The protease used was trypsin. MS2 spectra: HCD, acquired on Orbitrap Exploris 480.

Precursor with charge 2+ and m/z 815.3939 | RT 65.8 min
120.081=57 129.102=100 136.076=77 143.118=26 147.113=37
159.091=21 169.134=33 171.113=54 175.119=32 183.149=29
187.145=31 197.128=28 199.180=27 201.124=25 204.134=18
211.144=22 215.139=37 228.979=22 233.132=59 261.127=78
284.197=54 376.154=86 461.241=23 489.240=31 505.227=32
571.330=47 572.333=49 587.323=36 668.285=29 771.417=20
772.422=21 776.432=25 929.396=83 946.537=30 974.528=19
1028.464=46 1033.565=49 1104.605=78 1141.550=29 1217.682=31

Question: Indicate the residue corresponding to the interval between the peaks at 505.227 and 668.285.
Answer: The gap comes to 163.058. The residue that fits is tyrosine (Y), residue mass 163.063.

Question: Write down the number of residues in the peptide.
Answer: Peptide length = 15 residues.

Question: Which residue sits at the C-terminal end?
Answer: It is lysine (K).

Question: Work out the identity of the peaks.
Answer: imm. F at 120.081 | y1-H2O at 129.102 | imm. Y at 136.076 | y1 at 147.113 | b2-CH4SO at 197.128 | y2 at 204.134 | a2 at 233.132 | b2 at 261.127 | b3 at 376.154 | a4 at 461.241 | b4 at 489.240 | y5 at 505.227 | y6 at 668.285 | y9 at 929.396 | y10 at 1028.464 | y11 at 1141.550

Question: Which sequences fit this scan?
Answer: M(ox)LDILVGGFYGDEGK (prob. 0.99)

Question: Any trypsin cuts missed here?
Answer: None.